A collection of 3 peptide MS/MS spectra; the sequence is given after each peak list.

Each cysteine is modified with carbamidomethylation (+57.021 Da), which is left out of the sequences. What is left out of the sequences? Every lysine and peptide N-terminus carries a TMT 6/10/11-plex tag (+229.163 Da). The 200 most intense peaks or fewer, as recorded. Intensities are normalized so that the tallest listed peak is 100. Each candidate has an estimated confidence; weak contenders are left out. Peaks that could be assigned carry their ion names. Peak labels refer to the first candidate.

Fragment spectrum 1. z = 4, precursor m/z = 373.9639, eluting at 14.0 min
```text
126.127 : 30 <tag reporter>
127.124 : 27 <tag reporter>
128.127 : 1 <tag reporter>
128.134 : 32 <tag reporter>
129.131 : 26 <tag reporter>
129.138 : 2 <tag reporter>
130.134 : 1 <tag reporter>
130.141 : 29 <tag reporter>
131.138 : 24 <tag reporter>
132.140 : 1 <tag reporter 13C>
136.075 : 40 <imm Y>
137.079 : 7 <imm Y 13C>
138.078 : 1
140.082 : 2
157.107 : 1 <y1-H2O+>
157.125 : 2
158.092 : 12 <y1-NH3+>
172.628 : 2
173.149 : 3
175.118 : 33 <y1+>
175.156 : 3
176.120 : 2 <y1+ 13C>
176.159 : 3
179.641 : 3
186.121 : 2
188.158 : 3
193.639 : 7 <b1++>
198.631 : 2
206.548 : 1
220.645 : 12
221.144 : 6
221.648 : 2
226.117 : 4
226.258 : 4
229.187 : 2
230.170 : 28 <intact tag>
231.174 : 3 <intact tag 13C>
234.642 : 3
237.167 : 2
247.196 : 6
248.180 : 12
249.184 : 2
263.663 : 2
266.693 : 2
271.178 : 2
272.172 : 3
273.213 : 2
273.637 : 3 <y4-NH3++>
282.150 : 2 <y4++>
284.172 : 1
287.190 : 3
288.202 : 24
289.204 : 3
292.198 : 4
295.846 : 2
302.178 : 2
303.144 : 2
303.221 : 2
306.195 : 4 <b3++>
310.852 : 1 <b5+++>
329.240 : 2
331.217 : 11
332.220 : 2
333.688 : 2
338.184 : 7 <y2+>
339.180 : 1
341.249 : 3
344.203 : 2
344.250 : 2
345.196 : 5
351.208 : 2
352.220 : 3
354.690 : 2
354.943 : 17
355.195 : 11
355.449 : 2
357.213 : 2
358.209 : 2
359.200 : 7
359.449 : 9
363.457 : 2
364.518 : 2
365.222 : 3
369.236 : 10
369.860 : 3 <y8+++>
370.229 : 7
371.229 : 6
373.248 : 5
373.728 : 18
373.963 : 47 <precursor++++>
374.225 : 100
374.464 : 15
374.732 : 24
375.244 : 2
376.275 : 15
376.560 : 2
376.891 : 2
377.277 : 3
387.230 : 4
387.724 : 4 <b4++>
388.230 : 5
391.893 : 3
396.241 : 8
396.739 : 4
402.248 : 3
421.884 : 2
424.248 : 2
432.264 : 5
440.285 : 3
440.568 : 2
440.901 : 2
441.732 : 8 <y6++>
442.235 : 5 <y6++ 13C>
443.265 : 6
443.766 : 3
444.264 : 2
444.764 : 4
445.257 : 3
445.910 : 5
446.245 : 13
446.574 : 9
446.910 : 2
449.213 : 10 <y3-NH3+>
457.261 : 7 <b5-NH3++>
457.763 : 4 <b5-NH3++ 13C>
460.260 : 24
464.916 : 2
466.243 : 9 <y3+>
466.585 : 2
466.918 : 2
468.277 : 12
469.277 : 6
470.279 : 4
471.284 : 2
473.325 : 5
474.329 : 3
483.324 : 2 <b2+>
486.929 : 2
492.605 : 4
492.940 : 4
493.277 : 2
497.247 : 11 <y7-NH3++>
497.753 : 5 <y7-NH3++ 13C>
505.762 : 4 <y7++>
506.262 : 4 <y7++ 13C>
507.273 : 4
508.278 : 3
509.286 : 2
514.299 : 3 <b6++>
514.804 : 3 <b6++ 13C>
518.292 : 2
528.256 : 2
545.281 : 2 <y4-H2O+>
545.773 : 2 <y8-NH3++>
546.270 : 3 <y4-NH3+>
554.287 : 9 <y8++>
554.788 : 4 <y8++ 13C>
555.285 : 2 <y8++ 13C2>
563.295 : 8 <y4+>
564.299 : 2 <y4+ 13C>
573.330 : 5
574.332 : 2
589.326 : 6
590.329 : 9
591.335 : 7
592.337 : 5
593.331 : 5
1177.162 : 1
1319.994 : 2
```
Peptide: RPQYRPQYR [secure]
Modifications: only the fixed ones

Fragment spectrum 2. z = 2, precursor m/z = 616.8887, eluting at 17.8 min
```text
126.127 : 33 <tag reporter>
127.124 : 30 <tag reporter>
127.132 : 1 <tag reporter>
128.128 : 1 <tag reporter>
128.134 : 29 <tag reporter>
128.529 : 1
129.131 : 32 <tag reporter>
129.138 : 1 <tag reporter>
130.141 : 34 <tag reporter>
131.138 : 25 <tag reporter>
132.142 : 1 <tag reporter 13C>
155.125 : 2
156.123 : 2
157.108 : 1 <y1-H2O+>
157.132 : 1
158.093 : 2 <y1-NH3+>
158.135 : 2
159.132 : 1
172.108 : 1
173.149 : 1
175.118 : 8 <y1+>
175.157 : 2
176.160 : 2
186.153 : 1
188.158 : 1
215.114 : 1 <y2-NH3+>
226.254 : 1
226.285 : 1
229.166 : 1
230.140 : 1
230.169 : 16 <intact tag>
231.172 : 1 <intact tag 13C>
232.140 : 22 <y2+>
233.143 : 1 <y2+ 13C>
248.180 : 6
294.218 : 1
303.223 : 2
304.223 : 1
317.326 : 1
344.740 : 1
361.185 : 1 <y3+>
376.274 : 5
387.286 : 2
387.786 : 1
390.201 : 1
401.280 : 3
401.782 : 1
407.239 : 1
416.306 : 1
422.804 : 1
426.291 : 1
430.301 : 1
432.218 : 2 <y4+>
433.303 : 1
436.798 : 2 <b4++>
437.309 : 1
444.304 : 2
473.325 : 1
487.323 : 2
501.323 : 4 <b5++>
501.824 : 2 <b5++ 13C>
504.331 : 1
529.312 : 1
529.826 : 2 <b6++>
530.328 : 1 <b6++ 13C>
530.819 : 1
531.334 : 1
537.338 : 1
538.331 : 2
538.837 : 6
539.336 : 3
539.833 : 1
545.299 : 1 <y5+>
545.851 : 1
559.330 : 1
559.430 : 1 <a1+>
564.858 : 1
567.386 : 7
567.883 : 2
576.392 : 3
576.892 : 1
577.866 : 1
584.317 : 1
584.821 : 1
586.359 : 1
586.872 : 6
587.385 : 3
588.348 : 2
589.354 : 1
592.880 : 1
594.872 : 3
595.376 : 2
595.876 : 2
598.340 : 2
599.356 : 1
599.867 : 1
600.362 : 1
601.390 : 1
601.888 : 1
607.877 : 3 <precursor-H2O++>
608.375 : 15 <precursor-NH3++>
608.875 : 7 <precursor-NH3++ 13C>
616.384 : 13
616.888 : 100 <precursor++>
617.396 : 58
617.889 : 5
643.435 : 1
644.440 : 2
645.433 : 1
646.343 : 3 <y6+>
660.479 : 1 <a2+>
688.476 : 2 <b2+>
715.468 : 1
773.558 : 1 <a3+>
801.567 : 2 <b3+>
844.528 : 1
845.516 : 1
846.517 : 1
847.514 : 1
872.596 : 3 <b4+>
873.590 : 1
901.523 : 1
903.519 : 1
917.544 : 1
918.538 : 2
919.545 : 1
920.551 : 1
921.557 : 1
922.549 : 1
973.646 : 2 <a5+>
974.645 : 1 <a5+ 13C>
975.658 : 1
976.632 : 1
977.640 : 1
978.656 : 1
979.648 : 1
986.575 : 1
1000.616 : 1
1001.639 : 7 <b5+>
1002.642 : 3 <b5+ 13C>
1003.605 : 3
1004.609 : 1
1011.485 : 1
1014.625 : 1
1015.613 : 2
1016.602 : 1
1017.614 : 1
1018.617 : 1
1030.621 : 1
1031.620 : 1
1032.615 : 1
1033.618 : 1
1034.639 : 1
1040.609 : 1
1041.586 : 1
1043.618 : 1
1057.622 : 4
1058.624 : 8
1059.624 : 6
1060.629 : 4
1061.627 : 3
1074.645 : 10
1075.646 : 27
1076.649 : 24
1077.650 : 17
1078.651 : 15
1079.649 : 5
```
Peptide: KTIAEGR [secure]
Modifications: only the fixed ones

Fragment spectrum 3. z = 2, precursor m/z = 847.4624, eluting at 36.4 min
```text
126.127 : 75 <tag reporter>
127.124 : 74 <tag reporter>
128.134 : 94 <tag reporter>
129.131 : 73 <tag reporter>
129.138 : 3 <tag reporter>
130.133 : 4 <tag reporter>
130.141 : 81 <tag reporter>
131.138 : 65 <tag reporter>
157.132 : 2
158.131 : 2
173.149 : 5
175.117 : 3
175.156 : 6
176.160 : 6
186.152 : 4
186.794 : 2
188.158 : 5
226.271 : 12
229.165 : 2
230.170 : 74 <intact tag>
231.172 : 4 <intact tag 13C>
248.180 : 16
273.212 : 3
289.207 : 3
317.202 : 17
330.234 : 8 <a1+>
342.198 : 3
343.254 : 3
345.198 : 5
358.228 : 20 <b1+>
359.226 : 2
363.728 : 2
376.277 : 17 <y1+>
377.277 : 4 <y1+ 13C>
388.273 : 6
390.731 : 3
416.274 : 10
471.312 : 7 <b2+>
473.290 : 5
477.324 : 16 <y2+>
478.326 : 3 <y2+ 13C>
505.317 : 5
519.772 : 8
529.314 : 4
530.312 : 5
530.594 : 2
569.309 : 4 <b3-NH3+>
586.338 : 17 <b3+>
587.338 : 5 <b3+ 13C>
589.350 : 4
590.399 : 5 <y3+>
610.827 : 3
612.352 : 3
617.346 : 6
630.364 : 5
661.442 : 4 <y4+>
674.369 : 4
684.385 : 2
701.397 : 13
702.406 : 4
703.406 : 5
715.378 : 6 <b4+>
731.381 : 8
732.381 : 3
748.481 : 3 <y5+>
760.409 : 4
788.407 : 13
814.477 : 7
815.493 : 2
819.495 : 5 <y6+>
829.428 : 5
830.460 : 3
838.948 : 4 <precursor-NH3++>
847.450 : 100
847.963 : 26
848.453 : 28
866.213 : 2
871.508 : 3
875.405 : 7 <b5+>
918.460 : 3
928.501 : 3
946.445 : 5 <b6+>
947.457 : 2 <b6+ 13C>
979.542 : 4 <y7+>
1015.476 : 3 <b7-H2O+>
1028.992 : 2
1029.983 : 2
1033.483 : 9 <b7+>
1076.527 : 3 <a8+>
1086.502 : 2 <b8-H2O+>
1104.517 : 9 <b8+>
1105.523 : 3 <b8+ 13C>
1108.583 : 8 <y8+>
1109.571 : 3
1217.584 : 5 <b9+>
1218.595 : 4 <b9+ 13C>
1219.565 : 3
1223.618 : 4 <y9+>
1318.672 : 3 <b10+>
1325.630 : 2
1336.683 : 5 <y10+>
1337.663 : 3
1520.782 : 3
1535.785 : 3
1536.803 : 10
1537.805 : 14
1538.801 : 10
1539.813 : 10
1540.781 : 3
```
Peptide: QLDECASAITK [secure]
Modifications: only the fixed ones

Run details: Biological source: Homo sapiens. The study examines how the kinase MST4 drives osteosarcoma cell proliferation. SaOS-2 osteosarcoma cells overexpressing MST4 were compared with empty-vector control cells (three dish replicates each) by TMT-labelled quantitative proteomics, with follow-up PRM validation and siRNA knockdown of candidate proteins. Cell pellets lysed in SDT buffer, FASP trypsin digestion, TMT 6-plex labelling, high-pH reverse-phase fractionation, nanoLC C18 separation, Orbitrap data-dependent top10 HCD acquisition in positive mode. The sample: strain: SaOS-2; material: osteosarcoma cells; tmt mix: MST4 overexpression and empty vector control, three replicates each. enzyme=trypsin. MS2 spectra: HCD, acquired on Orbitrap Fusion.